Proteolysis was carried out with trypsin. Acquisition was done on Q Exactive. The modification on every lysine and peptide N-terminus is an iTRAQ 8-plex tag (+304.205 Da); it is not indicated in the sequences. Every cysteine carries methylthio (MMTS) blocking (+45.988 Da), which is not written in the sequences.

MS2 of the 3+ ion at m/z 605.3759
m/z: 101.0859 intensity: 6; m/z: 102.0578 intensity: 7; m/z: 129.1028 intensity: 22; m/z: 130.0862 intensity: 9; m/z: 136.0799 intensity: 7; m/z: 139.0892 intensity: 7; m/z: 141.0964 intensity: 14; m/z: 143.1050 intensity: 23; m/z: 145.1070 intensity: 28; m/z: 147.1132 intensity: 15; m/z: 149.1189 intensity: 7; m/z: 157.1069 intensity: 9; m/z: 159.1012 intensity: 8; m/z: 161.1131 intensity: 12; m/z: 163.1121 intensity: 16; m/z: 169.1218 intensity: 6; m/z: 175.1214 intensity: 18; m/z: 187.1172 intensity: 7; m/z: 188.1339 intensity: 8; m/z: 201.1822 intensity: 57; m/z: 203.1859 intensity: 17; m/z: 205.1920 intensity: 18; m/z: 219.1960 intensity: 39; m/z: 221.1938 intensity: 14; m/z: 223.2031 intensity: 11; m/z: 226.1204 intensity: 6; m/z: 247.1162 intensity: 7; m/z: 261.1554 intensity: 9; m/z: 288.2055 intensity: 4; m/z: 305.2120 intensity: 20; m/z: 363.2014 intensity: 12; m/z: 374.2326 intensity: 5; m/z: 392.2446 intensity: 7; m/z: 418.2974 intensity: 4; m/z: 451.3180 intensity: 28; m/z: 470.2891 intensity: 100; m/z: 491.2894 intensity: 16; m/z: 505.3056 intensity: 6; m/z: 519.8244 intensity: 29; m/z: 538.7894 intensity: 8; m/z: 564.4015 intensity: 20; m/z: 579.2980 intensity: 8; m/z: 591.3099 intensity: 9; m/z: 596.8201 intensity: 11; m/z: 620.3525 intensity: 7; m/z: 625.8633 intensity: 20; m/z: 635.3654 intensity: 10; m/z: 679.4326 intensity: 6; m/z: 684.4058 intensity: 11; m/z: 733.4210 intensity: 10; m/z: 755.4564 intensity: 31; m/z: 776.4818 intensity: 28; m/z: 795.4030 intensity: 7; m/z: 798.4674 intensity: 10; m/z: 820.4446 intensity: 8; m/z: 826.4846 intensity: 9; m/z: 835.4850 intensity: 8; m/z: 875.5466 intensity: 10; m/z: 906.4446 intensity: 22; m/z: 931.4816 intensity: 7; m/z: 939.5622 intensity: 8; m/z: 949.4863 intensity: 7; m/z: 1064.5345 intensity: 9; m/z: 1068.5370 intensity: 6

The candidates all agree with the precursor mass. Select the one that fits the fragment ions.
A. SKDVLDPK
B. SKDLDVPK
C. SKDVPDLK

Best fit: C

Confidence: 0.99
Peak identities:
cleaved tag	305.2120
b1	392.2446
y1	451.3180
b3^2+	470.2891
b4^2+	519.8244
y2	564.4015
b6^2+	625.8633
y3	679.4326
y4	776.4818
y5	875.5466